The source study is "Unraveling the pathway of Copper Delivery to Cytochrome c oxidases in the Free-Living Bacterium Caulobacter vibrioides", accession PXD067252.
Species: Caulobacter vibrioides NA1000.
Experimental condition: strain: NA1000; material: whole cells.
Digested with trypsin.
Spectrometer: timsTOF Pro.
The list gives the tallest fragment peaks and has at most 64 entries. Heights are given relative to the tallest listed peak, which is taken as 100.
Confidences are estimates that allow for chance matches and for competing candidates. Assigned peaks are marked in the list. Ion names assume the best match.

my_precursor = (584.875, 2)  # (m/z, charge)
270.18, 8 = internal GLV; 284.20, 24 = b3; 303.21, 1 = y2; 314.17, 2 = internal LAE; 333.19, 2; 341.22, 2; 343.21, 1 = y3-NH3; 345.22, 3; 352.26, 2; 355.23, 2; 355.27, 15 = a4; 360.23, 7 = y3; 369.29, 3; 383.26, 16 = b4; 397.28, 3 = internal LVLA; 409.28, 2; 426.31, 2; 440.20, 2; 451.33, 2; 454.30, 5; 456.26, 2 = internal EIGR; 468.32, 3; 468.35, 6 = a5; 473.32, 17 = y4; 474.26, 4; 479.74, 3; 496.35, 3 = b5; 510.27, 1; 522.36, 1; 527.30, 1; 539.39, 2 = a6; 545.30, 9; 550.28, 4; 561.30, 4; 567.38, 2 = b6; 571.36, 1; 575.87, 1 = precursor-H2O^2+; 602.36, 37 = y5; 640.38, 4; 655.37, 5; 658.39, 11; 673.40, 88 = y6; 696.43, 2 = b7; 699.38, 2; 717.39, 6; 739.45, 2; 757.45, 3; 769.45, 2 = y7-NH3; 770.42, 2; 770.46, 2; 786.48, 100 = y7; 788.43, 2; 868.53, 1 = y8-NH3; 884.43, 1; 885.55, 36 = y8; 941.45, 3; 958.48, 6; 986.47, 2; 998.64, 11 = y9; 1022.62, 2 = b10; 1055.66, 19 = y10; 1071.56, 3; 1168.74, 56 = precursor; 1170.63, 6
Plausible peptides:
#1 LGLVLAEIGRK | 0.99
Modifications: none
Elemental formula: C53H97N15O14
Calculated mass: 1167.7339 Da
Share of listed intensity explained: 80%
Backbone bonds with an ion: 10 of 10
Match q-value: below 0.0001
Source protein: Trigger factor (tig, B8GX17)
Location: 359-369
Species: Caulobacter vibrioides
Residues whose order the peaks leave open: none